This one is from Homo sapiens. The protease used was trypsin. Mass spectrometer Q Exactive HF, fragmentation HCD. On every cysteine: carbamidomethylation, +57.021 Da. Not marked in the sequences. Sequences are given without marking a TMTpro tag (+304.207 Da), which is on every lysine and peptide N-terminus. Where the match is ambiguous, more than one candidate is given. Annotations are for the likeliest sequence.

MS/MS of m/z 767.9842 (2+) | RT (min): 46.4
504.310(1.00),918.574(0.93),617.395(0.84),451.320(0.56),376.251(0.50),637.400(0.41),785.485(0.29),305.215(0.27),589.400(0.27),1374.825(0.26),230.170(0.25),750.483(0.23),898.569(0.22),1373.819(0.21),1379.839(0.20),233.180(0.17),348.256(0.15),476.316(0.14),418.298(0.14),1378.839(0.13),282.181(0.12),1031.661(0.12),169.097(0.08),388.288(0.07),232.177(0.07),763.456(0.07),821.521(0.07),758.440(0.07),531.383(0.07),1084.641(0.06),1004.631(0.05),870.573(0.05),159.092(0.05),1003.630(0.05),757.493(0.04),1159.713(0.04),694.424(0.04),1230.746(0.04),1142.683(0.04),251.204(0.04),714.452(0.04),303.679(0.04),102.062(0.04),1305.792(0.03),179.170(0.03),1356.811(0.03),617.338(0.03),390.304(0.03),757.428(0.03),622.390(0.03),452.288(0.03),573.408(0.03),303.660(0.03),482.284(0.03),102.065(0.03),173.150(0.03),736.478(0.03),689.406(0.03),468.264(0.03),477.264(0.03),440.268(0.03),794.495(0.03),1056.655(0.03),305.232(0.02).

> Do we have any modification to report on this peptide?
The answer is no.

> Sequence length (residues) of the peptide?
Length: 8 residues.

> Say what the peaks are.
y1+ +K (451.320); y2+ +W (637.400); y3+ +L (750.483); y4+ +A (821.521); y5+ +P (918.574); y6+ +L (1031.661); y7+ +Q (1159.713); b1+ +A (376.251); b2+ +Q (504.310); b3+ +L (617.395); b4+ +P (714.452); b5+ +A (785.485); b6+ +L (898.569); b7+ +W (1084.641); y7-NH3+ (1142.683); a1+ (348.256); a2+ (476.316); a3+ (589.400); a5+ (757.493); a6+ (870.573); a7+ (1056.655); internal PA (169.097); internal LPA (282.181); internal PALW (468.264); imm. W (159.092); intact tag (305.215)

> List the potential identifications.
- AQLPALWK (0.99)

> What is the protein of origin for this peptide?
Deoxyribonuclease-2-alpha (DNASE2, O00115), residues 328 to 335.

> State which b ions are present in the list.
b1, b2, b3, b4, b5, b6 and b7.

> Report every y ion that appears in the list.
y1, y2, y3, y4, y5, y6 and y7.

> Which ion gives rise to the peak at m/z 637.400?
Ion: y2+. m/z: 637.400. Corresponds to the last 2 residues (WK), charge 1+.